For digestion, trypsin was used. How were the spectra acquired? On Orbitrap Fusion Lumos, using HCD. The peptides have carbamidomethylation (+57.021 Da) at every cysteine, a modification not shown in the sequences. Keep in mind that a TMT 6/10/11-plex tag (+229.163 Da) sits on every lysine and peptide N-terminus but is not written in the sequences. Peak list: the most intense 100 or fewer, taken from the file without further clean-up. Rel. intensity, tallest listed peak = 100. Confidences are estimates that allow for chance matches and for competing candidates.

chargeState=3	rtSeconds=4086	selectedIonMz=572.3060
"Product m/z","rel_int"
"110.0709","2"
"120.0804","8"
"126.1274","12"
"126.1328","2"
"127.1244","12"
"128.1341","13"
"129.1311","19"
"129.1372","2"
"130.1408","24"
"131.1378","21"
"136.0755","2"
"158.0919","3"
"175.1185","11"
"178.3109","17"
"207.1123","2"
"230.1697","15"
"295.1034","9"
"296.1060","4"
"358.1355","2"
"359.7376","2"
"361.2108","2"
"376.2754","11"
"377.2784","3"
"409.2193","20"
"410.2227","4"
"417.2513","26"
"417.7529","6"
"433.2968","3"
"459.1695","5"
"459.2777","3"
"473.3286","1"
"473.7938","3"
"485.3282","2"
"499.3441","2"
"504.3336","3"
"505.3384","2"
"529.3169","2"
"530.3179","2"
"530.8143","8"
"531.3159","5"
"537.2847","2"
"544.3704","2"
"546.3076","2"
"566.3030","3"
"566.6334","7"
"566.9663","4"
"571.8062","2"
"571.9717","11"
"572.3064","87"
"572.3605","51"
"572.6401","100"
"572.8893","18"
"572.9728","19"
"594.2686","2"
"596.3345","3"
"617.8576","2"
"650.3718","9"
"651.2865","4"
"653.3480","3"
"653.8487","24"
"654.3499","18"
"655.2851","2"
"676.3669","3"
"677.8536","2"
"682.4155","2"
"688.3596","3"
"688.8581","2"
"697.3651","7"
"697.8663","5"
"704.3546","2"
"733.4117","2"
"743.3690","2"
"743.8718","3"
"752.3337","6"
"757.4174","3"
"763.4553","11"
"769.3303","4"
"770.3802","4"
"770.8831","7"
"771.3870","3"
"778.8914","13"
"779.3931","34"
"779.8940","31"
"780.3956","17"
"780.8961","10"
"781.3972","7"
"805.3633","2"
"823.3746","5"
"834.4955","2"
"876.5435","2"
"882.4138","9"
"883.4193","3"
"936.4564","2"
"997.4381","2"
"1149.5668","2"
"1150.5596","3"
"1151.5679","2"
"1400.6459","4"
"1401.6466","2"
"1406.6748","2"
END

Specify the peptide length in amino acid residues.
10 residues in total.

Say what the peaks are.
mz,ion
120.0804,immonium F
126.1274,reporter ion
126.1328,reporter ion
127.1244,reporter ion
128.1341,reporter ion
129.1311,reporter ion
129.1372,reporter ion
130.1408,reporter ion
131.1378,reporter ion
158.0919,y1-NH3
175.1185,y1
230.1697,tag ion
359.7376,b2²⁺
361.2108,b1
409.2193,y3
410.2227,y3 13C
417.2513,b3²⁺
417.7529,b3²⁺ 13C
473.7938,b4²⁺
530.8143,b5²⁺
531.3159,b5²⁺ 13C
566.3030,prec-H2O³⁺
566.6334,prec-NH3³⁺
566.9663,prec-NH3³⁺ 13C
572.3064,prec³⁺
572.6401,prec³⁺ 13C
572.9728,prec³⁺ 13C2
596.3345,b6²⁺
653.8487,b7²⁺
654.3499,b7²⁺ 13C
655.2851,y5
677.8536,y9²⁺
688.3596,b8-H2O²⁺
688.8581,b8-H2O²⁺ 13C
697.3651,b8²⁺
697.8663,b8²⁺ 13C
769.3303,y6
882.4138,y7
883.4193,y7 13C
997.4381,y8

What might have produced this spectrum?
1) MKDINMDSFR (prob. 99%)

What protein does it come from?
Beta-glucosidase 26, peroxisomal (BGLU26, O64883), residues 82 to 91 (not unique: other genes encoding it, 2).

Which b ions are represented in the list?
b1, b2, b3, b4, b5, b6, b7 and b8.

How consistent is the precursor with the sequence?
The error is +0.8 ppm relative to the theoretical m/z of 572.3055.